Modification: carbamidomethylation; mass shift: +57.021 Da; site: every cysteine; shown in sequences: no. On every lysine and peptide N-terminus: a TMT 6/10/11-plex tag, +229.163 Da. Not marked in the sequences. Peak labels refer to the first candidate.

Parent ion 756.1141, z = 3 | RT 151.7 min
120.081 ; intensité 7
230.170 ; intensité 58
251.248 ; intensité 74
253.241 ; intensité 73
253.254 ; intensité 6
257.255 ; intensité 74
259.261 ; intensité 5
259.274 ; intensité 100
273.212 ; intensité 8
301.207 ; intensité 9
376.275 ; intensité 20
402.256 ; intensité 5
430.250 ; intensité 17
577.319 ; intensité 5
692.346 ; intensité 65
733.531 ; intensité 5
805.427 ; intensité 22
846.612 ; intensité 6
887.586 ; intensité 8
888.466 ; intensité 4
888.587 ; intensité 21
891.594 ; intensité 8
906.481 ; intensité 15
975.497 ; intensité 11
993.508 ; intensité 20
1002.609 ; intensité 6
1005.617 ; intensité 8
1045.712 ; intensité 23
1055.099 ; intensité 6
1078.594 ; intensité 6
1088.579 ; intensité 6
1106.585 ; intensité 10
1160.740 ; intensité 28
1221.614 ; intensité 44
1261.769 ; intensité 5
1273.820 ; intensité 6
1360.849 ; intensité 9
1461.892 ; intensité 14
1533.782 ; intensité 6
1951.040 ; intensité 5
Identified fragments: 120.081: F immonium, 230.170: whole tag, 273.212: a1+, 301.207: b1+, 376.275: y1+, 402.256: a2+, 430.250: b2+, 577.319: b3+, 692.346: b4+, 733.531: y2+, 805.427: b5+, 846.612: y3+, 888.466: b6-H2O+, 906.481: b6+, 975.497: b7-H2O+, 993.508: b7+, 1045.712: y5+, 1078.594: a8+, 1088.579: b8-H2O+, 1106.585: b8+, 1160.740: y6+, 1221.614: b9+, 1273.820: y7+, 1360.849: y8+, 1461.892: y9+, 1533.782: b12+
Peptide matches:
  AEFDLTSLN[Deamidated]AQLKK	99%
Elemental formula: C94[13C]12H175N20[15N]3O30
Calculated monoisotopic mass: 2265.3189 Da
Precursor error: +0.7 ppm
Explained intensity: 52%
Bonds covered: 12 of 13
Source protein: C1q domain-containing protein (MGAL_10B068460, A0A8B6BRR3)
Taxon: Mytilus galloprovincialis
Order not shown by the fragments: A10-Q11

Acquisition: The sample was obtained from Mytilus galloprovincialis. The sample: run type: fraction series; material: gills; mixed conditions: control, solvent control (acetone) and TDCPP 10 µg/L at 7 and 28 days; extract: high pH reversed-phase peptide fraction; fraction: fraction 6. Digest: trypsin. The experiment used LTQ Orbitrap Elite as its mass spectrometer.